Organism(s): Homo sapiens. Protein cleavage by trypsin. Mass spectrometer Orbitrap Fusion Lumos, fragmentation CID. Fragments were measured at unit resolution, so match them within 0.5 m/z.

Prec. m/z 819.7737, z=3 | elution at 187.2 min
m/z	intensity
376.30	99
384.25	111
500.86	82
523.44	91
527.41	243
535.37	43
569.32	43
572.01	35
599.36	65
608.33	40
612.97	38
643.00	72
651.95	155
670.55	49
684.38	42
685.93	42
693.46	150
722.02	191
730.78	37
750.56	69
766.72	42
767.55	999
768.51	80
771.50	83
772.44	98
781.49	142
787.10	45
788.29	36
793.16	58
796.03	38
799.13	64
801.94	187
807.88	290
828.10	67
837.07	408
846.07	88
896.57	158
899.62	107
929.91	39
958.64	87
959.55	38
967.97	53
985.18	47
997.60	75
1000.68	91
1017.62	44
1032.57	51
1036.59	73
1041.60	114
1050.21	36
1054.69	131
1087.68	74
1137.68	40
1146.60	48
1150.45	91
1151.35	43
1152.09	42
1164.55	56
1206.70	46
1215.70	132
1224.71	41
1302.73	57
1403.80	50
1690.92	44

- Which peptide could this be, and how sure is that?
  #1 (tmt)-PSLPFQTSQSTGTEPFFK(tmt), 99%

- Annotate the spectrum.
  376.30  y1
384.25  y4^2
500.86  b7^2
523.44  y2
527.41  b3
599.36  b9-H2O^2
608.33  b9^2
612.97  y9-H2O^2
643.00  b10-H2O^2
651.95  b10^2
670.55  y3
685.93  y10^2
693.46  b11-H2O^2
722.02  b12-H2O^2
750.56  y4-NH3
767.55  y4
768.51  y4 13C
771.50  b5
772.44  b13-H2O^2
781.49  b13^2
837.07  b14-H2O^2
846.07  b14^2
896.57  y5
899.62  b6
967.97  b16^2
997.60  y6
1000.68  b7
1032.57  b17-H2O^2
1036.59  y7-H2O
1041.60  b17^2
1054.69  y7
1087.68  b8
1137.68  y8-H2O
1215.70  b9
1224.71  y9-H2O
1302.73  b10
1403.80  b11
1690.92  b14

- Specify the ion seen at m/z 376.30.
  mz=376.30; ion=y1; description=the last residue (K), charge 1+

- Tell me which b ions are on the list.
  b3, b5, b6, b7, b8, b9, b10, b11, b13, b14, b16 and b17.

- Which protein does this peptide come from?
  DNA polymerase eta (POLH, Q9Y253), residues 516 to 533.

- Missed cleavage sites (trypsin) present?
  No site was missed.